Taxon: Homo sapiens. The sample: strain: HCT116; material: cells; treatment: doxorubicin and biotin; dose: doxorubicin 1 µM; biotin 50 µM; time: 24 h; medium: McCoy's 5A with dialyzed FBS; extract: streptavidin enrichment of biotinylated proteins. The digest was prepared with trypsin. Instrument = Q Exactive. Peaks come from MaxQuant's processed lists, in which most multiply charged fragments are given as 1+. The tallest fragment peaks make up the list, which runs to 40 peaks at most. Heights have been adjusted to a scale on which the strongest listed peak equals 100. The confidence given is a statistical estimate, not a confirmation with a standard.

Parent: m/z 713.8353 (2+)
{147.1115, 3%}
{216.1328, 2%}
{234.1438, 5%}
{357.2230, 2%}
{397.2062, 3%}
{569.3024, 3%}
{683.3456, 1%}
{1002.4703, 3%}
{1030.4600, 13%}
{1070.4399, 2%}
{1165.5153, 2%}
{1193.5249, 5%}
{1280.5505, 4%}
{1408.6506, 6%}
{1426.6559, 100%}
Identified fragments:
* 147.1115 = y1+
* 216.1328 = y2-H2O+
* 234.1438 = y2+
* 357.2230 = b3+
* 397.2062 = y3+
* 569.3024 = b5+
* 683.3456 = b6+
* 1030.4600 = b9+
* 1070.4399 = y9+
* 1193.5249 = b10+
* 1280.5505 = b11+
* 1426.6559 = prec+
Sequence: SIRPDNMSEYSK (high, 99%)
Calculated monoisotopic mass: 1425.6558 Da
Bond coverage: 6 of 11
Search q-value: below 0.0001
Order taken from the database: S1-R3, P4-D5, M7-E9